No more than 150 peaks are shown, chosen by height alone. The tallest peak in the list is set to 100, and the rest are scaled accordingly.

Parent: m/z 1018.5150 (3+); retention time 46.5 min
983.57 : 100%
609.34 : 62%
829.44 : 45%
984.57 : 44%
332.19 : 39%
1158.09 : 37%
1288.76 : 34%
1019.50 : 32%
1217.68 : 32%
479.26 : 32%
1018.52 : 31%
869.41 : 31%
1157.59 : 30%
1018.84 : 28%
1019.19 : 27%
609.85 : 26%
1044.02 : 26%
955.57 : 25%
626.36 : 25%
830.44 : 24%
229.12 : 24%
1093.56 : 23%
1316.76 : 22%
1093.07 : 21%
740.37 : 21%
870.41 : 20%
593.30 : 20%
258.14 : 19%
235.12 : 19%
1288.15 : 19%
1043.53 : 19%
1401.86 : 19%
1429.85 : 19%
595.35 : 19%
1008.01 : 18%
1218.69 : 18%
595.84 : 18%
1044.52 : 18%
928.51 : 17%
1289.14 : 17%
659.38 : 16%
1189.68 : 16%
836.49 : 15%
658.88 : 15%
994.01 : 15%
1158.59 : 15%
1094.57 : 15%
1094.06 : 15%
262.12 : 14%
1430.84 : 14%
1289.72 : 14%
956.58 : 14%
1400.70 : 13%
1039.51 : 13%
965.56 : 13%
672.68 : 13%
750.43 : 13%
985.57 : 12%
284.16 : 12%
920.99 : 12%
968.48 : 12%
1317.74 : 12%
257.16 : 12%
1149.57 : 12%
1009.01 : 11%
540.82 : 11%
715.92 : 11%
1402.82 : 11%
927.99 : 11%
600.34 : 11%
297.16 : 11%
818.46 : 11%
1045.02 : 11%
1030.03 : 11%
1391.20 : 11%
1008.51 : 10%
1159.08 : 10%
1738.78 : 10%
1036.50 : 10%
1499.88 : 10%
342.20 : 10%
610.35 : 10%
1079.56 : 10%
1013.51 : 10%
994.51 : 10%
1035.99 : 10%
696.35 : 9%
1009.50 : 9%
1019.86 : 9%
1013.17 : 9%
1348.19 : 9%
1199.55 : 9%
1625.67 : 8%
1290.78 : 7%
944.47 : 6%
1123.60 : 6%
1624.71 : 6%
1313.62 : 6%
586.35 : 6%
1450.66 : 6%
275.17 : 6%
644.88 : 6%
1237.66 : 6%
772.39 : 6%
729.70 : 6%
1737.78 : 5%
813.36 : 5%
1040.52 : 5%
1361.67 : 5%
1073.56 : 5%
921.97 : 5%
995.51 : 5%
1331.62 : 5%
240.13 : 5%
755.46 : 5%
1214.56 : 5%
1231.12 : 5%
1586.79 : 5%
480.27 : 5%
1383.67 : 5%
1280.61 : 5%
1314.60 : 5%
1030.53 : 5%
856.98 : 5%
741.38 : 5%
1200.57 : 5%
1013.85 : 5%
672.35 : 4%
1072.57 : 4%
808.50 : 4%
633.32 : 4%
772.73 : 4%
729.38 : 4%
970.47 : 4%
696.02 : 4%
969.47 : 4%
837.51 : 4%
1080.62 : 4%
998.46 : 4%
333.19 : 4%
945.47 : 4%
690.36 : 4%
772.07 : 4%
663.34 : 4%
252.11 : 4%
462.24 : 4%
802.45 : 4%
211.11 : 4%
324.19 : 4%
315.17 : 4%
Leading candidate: EVLAGRPLFPHVLC[Propionamide]HNC[Carbamidomethyl]AVEFNFGQK 90%
Calculated monoisotopic mass: 3052.5164 Da
Bonds covered: 19 of 25
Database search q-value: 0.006
Species: Homo sapiens
Observed mass: 3052.523 Da
Peaks accounted for:
ion	m/z
y2	275.17
y3	332.19
y4	479.26
y4^2	240.13
y5	593.30
y5^2	297.16
y6	740.37
y7	869.41
y8	968.48
y9	1039.51
y10	1199.55
y12	1450.66
y13	1624.71
y14	1737.78
y17^2	1035.99
b2	229.12
b3	342.20
b6	626.36
b8	836.49
b9	983.57
b10	1080.62
b10^2	540.82
b11	1217.68
b11^2	609.34
b12	1316.76
b12^2	658.88
b14^2	802.45
b16^2	927.99
b17^2	1008.01
b18^2	1043.53
b19^2	1093.07
b20^2	1157.59
b21^2	1231.12
b22^2	1288.15
b23^2	1361.67
y2-H2O	257.16
y2-NH3	258.14
y3-NH3	315.17
y4-NH3	462.24
b2-H2O	211.11
b3-H2O	324.19
b9-H2O	965.56
b11-H2O^2	600.34
a8	808.50
a9	955.57
a11	1189.68
a12	1288.76
internal PH	235.12
internal HN	252.11
internal FN	262.12
y3 iso1	333.19
y4 iso1	480.27
b11^2 iso1	609.85
b11^2 iso2	610.35
b12^2 iso1	659.38
y6 iso1	741.38
y7 iso1	870.41
a9 iso1	956.58
y8 iso1	969.47
y8 iso2	970.47
b9 iso1	984.57
b9 iso2	985.57
b17^2 iso1	1008.51
b17^2 iso2	1009.01
y17^2 iso1	1036.50
y9 iso1	1040.52
b20^2 iso1	1158.09
b20^2 iso2	1158.59
b20^2 iso3	1159.08
y10 iso1	1200.57
b11 iso1	1218.69
y14 iso1	1738.78

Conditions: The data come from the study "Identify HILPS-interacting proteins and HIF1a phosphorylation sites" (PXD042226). Species sampled: Homo sapiens. Sample conditions: material: in vitro kinase reaction (recombinant GST-HIF1a); treatment: kinase: PLK1 K82R (kinase-dead control). The proteins were cleaved with trypsin. Mass spectrometer: Q Exactive. Fragmentation method: HCD.